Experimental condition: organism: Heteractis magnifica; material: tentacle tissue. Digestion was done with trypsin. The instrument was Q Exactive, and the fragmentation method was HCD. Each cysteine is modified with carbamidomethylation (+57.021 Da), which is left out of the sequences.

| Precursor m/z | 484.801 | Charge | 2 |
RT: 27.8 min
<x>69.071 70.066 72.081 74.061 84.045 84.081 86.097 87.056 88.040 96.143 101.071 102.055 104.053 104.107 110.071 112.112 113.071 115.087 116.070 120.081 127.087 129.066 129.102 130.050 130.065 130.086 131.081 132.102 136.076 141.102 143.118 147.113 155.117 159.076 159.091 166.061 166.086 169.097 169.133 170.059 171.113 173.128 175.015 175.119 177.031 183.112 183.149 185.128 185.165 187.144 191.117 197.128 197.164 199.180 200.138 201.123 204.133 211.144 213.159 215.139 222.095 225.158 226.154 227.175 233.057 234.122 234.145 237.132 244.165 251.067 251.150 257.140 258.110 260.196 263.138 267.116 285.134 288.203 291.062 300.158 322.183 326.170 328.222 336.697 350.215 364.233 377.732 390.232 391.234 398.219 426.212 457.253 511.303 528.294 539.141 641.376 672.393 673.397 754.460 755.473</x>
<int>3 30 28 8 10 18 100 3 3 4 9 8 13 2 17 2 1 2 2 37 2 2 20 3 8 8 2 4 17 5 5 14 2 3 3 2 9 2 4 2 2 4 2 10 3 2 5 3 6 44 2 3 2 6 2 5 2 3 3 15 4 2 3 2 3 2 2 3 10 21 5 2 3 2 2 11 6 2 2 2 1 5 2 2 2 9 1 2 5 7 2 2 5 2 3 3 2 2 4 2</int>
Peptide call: TLILHFPK, 0.98
Mods: none | Formula: C48H77N11O10 | Monoisotopic mass: 967.5855 Da | Bond coverage: 6 of 7 | Precursor neutral mass: 967.587 Da
Peak labels:
70.07,P immonium
74.06,a1+
84.08,K-NH3 immonium
86.10,L/I immonium
110.07,H immonium
120.08,F immonium
129.10,y1-H2O+
130.09,y1-NH3+
147.11,y1+
187.14,a2+
197.13,b2-H2O+
199.18,internal LI-CO
215.14,b2+
226.15,y2-H2O+
227.18,internal LI
244.17,y2+
251.15,internal LH
257.14,internal HF-CO
285.13,internal HF
328.22,b3+
364.23,internal ILH
377.73,y6++
391.23,y3+
398.22,internal LHF
511.30,internal ILHF
528.29,y4+
641.38,y5+
754.46,y6+